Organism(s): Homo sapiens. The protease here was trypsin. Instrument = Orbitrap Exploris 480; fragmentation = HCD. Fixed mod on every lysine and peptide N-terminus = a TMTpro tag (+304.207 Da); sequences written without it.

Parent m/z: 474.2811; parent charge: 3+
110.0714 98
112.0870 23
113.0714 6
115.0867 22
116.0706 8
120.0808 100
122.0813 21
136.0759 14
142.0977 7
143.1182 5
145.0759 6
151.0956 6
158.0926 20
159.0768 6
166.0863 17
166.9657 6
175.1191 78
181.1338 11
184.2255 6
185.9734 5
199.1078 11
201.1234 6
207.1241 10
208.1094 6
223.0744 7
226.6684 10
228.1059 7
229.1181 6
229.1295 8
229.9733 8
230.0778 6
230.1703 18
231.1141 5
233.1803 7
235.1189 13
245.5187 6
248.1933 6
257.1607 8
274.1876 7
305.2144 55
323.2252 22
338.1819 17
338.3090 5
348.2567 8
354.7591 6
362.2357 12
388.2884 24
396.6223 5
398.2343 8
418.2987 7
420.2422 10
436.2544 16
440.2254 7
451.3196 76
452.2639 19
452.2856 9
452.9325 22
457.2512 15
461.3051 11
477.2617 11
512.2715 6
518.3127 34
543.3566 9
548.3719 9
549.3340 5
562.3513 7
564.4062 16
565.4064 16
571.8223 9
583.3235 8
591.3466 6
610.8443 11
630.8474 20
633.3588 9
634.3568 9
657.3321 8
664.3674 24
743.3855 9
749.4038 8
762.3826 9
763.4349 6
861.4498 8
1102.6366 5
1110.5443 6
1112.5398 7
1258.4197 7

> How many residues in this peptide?
9 amino acid residues.

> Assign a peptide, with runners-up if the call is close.
VRVEDIMVR (confidence 98%)

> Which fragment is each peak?
175.1191 y_1; 274.1876 y_2; 518.3127 y_4; 762.3826 y_6; 861.4498 y_7; 452.2639 b_5(2+); 158.0926 y_1-NH3; 257.1607 y_2-NH3; 543.3566 b_2-NH3; 112.0870 imm(R-NH3); 305.2144 intact tag

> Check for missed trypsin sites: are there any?
Cleavage was missed after R2, for a total of 1.

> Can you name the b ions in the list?
b5.